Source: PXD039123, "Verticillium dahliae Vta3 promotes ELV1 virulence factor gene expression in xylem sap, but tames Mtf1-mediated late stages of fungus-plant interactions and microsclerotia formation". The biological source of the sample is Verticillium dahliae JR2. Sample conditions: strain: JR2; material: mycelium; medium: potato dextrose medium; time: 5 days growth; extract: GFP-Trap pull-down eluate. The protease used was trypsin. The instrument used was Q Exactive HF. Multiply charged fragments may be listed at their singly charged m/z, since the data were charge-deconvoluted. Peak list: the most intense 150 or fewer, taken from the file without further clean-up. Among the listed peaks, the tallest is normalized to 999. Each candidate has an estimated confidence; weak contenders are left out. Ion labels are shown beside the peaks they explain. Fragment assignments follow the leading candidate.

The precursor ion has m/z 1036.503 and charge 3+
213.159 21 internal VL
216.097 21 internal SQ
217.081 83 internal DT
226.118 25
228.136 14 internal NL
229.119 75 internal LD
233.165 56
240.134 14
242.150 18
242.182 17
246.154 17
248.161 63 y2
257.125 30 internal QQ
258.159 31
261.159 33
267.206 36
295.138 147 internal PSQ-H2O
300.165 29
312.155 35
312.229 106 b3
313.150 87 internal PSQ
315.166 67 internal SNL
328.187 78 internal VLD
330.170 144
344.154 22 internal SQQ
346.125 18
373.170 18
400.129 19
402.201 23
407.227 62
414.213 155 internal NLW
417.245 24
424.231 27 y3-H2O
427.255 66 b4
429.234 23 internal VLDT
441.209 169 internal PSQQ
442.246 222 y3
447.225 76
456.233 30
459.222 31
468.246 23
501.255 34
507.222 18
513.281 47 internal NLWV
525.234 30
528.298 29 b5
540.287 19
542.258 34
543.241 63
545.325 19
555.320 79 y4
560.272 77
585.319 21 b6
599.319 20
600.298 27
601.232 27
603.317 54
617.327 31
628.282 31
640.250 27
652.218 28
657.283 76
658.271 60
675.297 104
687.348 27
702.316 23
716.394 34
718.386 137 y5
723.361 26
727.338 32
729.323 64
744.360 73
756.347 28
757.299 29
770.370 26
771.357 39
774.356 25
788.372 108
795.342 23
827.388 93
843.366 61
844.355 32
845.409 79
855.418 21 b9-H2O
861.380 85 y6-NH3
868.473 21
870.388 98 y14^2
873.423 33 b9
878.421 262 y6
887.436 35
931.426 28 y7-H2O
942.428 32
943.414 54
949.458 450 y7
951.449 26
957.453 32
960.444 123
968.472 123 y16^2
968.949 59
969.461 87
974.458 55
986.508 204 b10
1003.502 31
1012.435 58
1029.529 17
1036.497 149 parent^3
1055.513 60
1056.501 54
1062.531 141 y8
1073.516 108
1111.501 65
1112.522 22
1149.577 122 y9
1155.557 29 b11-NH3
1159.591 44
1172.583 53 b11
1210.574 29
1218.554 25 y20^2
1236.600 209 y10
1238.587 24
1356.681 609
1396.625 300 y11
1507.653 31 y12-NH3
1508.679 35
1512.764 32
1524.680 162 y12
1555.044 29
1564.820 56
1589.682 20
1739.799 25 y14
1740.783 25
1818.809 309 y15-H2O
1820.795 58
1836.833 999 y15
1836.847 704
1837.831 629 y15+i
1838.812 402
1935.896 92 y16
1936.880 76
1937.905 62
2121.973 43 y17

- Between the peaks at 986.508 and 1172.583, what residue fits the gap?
  Gap of 186.075 observed, consistent with residue mass 186.079 for tryptophan (W).

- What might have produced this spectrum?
  VVLDTGSSNLWVPSQQC(cam)SSIAC(cam)YLH(cam)TK
Confidence: strong

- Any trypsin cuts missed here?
  None.

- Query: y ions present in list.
  y2, y3, y4, y5, y6, y7, y8, y9, y10, y11, y12, y14, y15, y16, y17 and y20.

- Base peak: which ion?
  The peak at m/z 1836.833 comes from y15, that is, the last 15 residues (PSQQCSSIACYLHTK), charge 1+.

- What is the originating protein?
  Peptidase A1 domain-containing protein (BJF96_g4159, A0A2J8CLK8), residues 99 to 125.